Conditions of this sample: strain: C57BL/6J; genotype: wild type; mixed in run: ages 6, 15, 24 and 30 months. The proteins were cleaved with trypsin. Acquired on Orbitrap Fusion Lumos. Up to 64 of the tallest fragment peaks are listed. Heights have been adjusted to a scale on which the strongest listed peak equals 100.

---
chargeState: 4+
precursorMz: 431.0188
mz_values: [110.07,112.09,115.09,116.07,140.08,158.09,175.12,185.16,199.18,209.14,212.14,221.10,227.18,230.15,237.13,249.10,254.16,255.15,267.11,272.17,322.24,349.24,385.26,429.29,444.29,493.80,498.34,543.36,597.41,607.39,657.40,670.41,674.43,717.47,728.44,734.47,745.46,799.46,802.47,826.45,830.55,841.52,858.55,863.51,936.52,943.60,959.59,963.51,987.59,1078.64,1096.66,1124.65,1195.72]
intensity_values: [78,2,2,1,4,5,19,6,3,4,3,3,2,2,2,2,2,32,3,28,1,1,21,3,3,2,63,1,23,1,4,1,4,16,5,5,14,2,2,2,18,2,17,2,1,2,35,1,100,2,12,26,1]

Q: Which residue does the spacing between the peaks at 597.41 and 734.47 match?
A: Observed difference: 137.06. Matching residue: histidine (H). Residue mass: 137.06.

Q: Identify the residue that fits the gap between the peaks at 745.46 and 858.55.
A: A difference of 113.09 is observed; it matches leucine or isoleucine (L/I), residue mass 113.08.

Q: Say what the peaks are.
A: 175.12 -> y1 +R | 272.17 -> y2 +P | 385.26 -> y3 +I | 498.34 -> y4 +I | 597.41 -> y5 +V | 734.47 -> y6 +H | 863.51 -> y7 +E | 674.43 -> b3 +[TMTpro]-RVN | 745.46 -> b4 +A | 858.55 -> b5 +I | 987.59 -> b6 +E | 1124.65 -> b7 +H | 158.09 -> y1-NH3 | 254.16 -> y2-H2O | 255.15 -> y2-NH3 | 543.36 -> b2-NH3 | 657.40 -> b3-NH3 | 728.44 -> b4-NH3 | 841.52 -> b5-NH3 | 717.47 -> a4 | 830.55 -> a5 | 959.59 -> a6 | 1096.66 -> a7 | 199.18 -> internal II-CO | 209.14 -> internal HV-CO | 227.18 -> internal II | 237.13 -> internal HV | 249.10 -> internal EH-H2O | 267.11 -> internal EH | 110.07 -> imm H | 112.09 -> imm R-NH3

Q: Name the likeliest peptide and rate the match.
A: [TMTpro]-RVNAIEHVIIPR 99%